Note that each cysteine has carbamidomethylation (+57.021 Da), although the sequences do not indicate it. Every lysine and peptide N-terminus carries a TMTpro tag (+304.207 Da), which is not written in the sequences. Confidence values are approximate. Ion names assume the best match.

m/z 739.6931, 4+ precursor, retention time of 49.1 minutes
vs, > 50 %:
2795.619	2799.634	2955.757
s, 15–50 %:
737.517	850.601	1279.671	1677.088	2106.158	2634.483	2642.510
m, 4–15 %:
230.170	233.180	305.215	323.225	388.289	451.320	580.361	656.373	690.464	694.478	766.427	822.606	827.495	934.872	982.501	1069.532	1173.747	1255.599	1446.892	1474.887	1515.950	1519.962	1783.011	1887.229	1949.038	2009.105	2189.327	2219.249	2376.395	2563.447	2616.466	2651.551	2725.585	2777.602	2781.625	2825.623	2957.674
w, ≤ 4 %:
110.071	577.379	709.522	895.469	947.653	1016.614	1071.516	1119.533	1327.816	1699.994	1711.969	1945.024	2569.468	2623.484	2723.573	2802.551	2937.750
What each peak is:
ion	m/z
cleaved tag	305.215
y1	451.320
y2	580.361
a1	709.522
b1	737.517
y4	766.427
a2	822.606
int(PPEAK)	827.495
b2	850.601
y5	895.469
b3	947.653
y6	982.501
y7	1069.532
b5	1173.747
y9	1279.671
b7	1677.088
y10	1711.969
y11	1783.011
b9	1887.229
y13	2009.105
y14	2106.158
y15	2219.249
b14	2376.395
p	2955.757
Best candidate: KLPPEAKPLSSEGEEK
Reliability: secure, 99%
Molecular formula: C108[13C]28H227N23[15N]8O39 | Precursor mass error: -0.1 ppm | Cleavages seen: 12 of 15 | Precursor neutral mass: 2954.743 Da | Stretches of unproven order: P4-E5, P8-L9, G13-E14

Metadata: The sample under study is from Rattus norvegicus. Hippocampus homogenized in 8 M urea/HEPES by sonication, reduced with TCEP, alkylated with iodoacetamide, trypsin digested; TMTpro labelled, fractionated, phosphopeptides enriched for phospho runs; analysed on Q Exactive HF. Experimental condition: material: hippocampus; time: aged (70 weeks old at start); tmt mix: ethanol gavage and water gavage rats; fraction: 8. Protease for the digest: trypsin. Instrument = Q Exactive HF.